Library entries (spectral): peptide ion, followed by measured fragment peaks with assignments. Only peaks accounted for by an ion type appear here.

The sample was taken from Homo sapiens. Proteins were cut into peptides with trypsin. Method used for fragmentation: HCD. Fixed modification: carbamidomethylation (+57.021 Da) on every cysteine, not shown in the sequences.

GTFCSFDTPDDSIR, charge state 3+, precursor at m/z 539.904
peak 120.08 / 1.00 "immonium F"
peak 131.08 / 0.16 "a2"
peak 133.04 / 0.11 "immonium C(cam)"
peak 159.08 / 0.13 "b2"
peak 175.12 / 0.25 "y1"
peak 185.09 / 0.07 "internal-PD-28"
peak 207.11 / 0.18 "internal-SF-28"
peak 213.09 / 0.12 "internal-PD"
peak 235.11 / 0.08 "internal-SF"
peak 248.07 / 0.11 "internal-CS"
peak 288.14 / 0.14 "b3-18"
peak 308.11 / 0.11 "internal-FC"
peak 316.15 / 0.07 "internal-DSI"
peak 351.68 / 0.79 "y6(2+)"
peak 375.24 / 0.38 "y3"
peak 450.71 / 0.08 "y8-18(2+)"
peak 490.26 / 0.45 "y4"
peak 510.17 / 0.08 "internal-CSFD"
peak 605.29 / 0.58 "y5"
peak 702.35 / 0.89 "y6"
peak 803.39 / 0.08 "y7"
peak 900.41 / 0.08 "y8-18"
Confidence: 99%

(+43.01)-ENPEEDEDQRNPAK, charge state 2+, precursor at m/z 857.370
peak 102.06 / 0.23 "immonium E"
peak 129.10 / 0.13 "y1-18"
peak 130.09 / 0.12 "y1-17"
peak 145.06 / 0.19 "a1"
peak 147.11 / 0.18 "y1"
peak 173.06 / 0.65 "b1"
peak 199.11 / 0.19 "internal-PE-28"
peak 227.10 / 0.43 "internal-PE"
peak 244.09 / 0.15 "internal-DQ"
peak 287.10 / 0.22 "b2"
peak 315.20 / 0.29 "y3"
peak 356.14 / 0.25 "internal-PEE"
peak 471.17 / 0.19 "internal-PEED"
peak 585.34 / 0.10 "y5"
peak 665.80 / 0.10 "y11(2+)"
peak 696.38 / 0.10 "y6-17"
peak 705.32 / 0.15 "y12-18(2+)"
peak 713.41 / 0.42 "y6"
peak 714.32 / 1.00 "y12(2+)"
peak 715.24 / 0.12 "internal-PEEDED"
peak 762.83 / 0.10 "y13-17(2+)"
peak 771.35 / 0.15 "y13(2+)"
peak 828.43 / 0.17 "y7"
peak 848.86 / 0.16 "precursor-17(2+)"
peak 957.48 / 0.32 "y8"
peak 1072.50 / 0.35 "y9"
peak 1183.53 / 0.13 "y10-18"
peak 1201.55 / 0.36 "y10"
peak 1330.59 / 0.19 "y11"
peak 1427.64 / 0.29 "y12"
Confidence: 99%

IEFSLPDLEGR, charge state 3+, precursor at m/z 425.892
peak 120.08 / 0.50 "immonium F"
peak 158.09 / 0.25 "y1-17"
peak 173.13 / 0.25 "internal-SL-28"
peak 175.12 / 0.58 "y1"
peak 183.11 / 0.10 "internal-SL-18"
peak 185.09 / 0.22 "internal-PD-28"
peak 201.12 / 0.29 "internal-SL"
peak 213.09 / 0.41 "internal-PD"
peak 215.12 / 0.16 "y2-17"
peak 215.14 / 0.51 "a2"
peak 232.14 / 0.80 "y2"
peak 243.13 / 0.66 "b2"
peak 343.17 / 0.13 "y3-18"
peak 343.68 / 0.27 "y6(2+)"
peak 361.19 / 0.60 "y3"
peak 459.22 / 0.30 "b4-18"
peak 474.27 / 1.00 "y4"
peak 589.29 / 0.90 "y5"
peak 686.34 / 0.40 "y6"
Confidence: 99%

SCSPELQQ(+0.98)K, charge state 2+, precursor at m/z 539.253
peak 129.10 / 0.13 "y1-18"
peak 130.09 / 0.08 "y1-17"
peak 147.11 / 0.14 "y1"
peak 157.10 / 0.07 "internal-SP-28"
peak 185.09 / 0.09 "internal-SP"
peak 199.11 / 0.08 "internal-PE-28"
peak 220.08 / 0.36 "a2"
peak 227.10 / 0.22 "internal-PE"
peak 242.15 / 0.08 "internal-LQ"
peak 248.07 / 0.87 "b2"
peak 258.15 / 0.13 "y2-18"
peak 276.16 / 0.14 "y2"
peak 296.13 / 0.14 "internal-SPE-18"
peak 314.14 / 0.18 "internal-SPE"
peak 335.10 / 0.17 "b3"
peak 340.19 / 0.12 "internal-PEL"
peak 371.19 / 0.13 "internal-ELQ"
peak 372.20 / 0.37 "y6(2+)"
peak 386.21 / 0.17 "y3-18"
peak 387.19 / 0.19 "y3-17"
peak 404.22 / 0.16 "y3"
peak 406.71 / 0.30 "y7-18(2+)"
peak 427.22 / 0.08 "internal-SPEL"
peak 468.25 / 0.11 "internal-PELQ"
peak 517.30 / 0.44 "y4"
peak 597.29 / 0.09 "internal-PELQQ(+0.98)"
peak 646.34 / 0.15 "y5"
peak 743.40 / 1.00 "y6"
peak 812.42 / 0.08 "y7-18"
peak 830.43 / 0.95 "y7"
Confidence: 98%